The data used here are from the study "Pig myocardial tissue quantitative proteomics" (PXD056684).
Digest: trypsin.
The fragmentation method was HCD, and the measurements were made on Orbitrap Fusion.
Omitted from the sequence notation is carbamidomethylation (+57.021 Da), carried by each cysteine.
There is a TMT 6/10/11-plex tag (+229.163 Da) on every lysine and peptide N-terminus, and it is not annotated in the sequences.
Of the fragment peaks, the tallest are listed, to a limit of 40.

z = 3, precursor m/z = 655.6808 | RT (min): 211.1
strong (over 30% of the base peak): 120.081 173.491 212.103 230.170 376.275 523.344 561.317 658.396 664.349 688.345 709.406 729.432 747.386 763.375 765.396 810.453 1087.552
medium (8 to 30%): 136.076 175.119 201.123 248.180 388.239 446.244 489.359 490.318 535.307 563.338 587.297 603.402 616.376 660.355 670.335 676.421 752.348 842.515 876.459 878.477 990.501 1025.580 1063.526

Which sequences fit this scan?
- ASFETLPNLSDLCLR 99%

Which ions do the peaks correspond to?
120.08 F immonium, 230.17 tag ion, 765.40 b5, 664.35 b4, 747.39 b5-H2O, 1087.55 y9, 763.38 y6, 561.32 y4, 175.12 y1, 878.48 b6, 535.31 b3, 876.46 y7, 990.50 y8, 388.24 b2

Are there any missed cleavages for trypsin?
Zero.